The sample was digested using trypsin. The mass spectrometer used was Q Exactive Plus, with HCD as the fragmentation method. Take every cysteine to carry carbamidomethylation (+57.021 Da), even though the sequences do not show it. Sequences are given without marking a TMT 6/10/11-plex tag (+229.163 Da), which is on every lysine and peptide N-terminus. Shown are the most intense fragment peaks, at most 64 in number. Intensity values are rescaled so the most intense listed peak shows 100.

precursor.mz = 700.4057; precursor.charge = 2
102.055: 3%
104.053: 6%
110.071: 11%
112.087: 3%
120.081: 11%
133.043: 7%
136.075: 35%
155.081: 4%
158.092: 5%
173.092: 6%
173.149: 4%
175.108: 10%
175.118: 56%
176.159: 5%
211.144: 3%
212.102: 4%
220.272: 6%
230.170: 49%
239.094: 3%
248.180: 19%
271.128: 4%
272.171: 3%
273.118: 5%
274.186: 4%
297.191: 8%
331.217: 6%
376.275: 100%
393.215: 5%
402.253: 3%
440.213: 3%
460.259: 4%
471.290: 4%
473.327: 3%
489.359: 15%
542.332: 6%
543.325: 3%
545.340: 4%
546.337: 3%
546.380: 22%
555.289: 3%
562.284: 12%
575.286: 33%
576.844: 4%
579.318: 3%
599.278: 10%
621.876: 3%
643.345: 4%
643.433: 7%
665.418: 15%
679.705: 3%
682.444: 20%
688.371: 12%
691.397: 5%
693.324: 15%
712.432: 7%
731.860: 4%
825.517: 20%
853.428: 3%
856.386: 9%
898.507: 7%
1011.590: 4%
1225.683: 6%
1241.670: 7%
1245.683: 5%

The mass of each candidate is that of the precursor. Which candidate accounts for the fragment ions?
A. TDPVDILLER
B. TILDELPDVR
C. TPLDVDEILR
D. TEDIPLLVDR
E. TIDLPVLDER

Final answer: D, TEDIPLLVDR.

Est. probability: 99%
Fragment assignments: y(1) at 175.12, y(6) at 712.43, y(7) at 825.52, b(1) at 331.22, b(2) at 460.26, b(3) at 575.29, b(4) at 688.37, b(6) at 898.51, b(7) at 1011.59, b(9) at 1225.68, y(1)-NH3 at 158.09, y(2)-NH3 at 273.12, precursor-H2O^2 at 691.40, imm. E at 102.06, imm. R-NH3 at 112.09, tag ion at 230.17